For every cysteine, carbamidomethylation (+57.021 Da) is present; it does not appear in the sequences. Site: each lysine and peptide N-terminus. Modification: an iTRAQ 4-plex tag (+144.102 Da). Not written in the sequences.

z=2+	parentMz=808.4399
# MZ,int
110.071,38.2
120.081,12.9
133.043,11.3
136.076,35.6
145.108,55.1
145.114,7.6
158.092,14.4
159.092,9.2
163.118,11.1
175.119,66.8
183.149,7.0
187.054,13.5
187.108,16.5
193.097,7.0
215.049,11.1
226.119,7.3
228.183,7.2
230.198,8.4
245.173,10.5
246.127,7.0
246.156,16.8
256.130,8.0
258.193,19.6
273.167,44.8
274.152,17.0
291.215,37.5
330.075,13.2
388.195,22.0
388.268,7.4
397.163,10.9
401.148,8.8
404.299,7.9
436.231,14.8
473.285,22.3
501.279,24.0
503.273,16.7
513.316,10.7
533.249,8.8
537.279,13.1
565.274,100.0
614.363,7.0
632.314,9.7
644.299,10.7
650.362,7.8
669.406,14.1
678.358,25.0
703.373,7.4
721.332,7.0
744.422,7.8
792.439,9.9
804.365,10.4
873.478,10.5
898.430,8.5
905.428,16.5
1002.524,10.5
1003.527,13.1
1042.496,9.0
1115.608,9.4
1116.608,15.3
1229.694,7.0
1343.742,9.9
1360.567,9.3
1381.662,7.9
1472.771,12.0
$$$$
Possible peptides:
* ENLLEEQGSIALR	confident
Formula: C66[13C]3H118N19[15N]O24
Error: -2.9 ppm
Neutral mass: 1614.865 Da
Residues the ladder does not order: E6-L12
Fragment ions:
175.119 → y1
145.108 → cleaved tag
501.279 → b3
473.285 → a3
388.195 → b2
274.152 → b1
246.156 → a1
158.092 → y1-17
1003.527 → y9 M+1
1002.524 → y9
873.478 → y8
1115.608 → y10
614.363 → b4

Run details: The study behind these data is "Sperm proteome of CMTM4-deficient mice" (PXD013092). The biological source of the sample is Mus musculus. Sample details: material: sperm; itraq mix: Cmtm4 knockout and wild type. Proteins were digested with trypsin. The mass spectrometer was Q Exactive.